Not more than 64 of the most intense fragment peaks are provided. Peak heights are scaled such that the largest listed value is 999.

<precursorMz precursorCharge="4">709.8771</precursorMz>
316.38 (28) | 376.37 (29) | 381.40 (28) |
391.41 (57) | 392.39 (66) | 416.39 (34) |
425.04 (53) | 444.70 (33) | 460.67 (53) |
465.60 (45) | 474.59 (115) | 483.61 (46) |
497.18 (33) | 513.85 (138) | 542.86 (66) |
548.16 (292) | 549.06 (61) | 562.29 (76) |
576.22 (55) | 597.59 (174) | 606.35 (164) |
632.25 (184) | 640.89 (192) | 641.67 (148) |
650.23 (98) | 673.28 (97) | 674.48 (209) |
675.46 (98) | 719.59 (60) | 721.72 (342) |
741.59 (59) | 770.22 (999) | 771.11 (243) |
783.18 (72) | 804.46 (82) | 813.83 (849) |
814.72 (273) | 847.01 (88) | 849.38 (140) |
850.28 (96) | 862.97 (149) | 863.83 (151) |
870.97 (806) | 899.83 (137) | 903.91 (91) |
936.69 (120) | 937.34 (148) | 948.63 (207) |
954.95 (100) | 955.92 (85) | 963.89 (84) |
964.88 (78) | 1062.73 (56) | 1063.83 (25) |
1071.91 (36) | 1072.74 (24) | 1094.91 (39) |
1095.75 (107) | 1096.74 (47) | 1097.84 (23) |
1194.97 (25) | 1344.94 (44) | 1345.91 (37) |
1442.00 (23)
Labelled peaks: 606.35 -> y5, 721.72 -> y12++, 770.22 -> y13++ +P, 513.85 -> y13+++, 542.86 -> y14+++ +S, 862.97 -> y15++ +V, 847.01 -> y22+++, 903.91 -> y24+++ +VA, 650.23 -> b12++, 804.46 -> y14-H2O++, 849.38 -> b8-NH3, 948.63 -> b9-NH3, 640.89 -> b12-H2O++, 474.59 -> y8++ or b9-H2O++, 813.83 -> y14++ or y21+++, 936.69 -> y16++ or b17-H2O++, 850.28 -> b8-NH3 isotope
Ranked matches:
1. QVAVRPQSVFVSPPPK(cam)DNNLSC(cam)ALR, 0.55
2. QVAVRPQSVFVSPPPKD(cam)NNLSC(cam)ALR, 0.30
The site of the modification is ambiguous.
Source protein: SH3 and PX domain-containing protein 2A (SH3PXD2A, Q5TCZ1); Location: 974-998; Species: Homo sapiens

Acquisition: Sample source (organism): Homo sapiens. Conditions of this sample: strain: MDA-MB-231; material: cells; extract: avidin pulldown of biotinylated proteins. Protein cleavage by trypsin. Instrument: LTQ Orbitrap Velos. The fragment scans are low resolution (about ±0.5 m/z).